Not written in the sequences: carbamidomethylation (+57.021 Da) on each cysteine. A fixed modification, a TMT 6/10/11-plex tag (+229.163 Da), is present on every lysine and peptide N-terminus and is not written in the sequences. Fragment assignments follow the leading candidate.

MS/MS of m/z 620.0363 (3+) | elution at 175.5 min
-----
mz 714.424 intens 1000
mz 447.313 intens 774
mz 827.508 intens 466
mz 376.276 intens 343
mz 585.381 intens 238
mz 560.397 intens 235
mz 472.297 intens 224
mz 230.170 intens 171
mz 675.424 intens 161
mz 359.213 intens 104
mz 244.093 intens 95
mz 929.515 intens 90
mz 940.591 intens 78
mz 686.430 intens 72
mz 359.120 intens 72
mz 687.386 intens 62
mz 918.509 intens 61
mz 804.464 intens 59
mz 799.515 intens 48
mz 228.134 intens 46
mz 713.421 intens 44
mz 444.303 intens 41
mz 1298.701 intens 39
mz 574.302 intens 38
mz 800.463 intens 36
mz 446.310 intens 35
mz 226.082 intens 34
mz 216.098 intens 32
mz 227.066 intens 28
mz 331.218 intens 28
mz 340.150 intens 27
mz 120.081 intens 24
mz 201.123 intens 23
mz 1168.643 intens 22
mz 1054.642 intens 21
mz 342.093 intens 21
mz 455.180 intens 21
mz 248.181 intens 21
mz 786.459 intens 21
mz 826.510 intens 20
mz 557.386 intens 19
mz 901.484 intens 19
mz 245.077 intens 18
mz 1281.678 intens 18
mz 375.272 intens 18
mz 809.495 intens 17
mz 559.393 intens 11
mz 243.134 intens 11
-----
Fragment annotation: 376.276 -> y1 | 447.313 -> y2 | 560.397 -> y3 | 675.424 -> y4 | 804.464 -> y5 | 918.509 -> y6 | 359.213 -> b1 | 472.297 -> b2 | 585.381 -> b3 | 714.424 -> b4 | 827.508 -> b5 | 940.591 -> b6 | 1054.642 -> b7 | 1298.701 -> b9 | 786.459 -> y5-18 | 901.484 -> y6-17 | 809.495 -> b5-18 | 1281.678 -> b9-17 | 331.218 -> a1 | 444.303 -> a2 | 557.386 -> a3 | 686.430 -> a4 | 799.515 -> a5 | 216.098 -> internal-NE-28 | 226.082 -> internal-NE-18 | 227.066 -> internal-ED-18 | 228.134 -> internal-IN | 243.134 -> internal-LE | 244.093 -> internal-NE | 245.077 -> internal-ED | 359.120 -> internal-NED | 230.170 -> whole tag
Proposed peptide: ELLEIINEDIAK (confidence 99%)
Mods: only the fixed ones; Matched intensity: 90%; Bond coverage: 11 of 11; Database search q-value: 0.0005; Species: Homo sapiens; Cleavage: one end was not made by the enzyme

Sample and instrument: Sampled organism(s): Homo sapiens. Experimental condition: material: lung tissue; clinical group: never-smoker lung adenocarcinoma without EGFR or ALK alteration; extract: tryptic peptides, high-pH reversed-phase fraction, global proteome; fraction: 13. The digestion used trypsin. Measured on Q Exactive (HCD).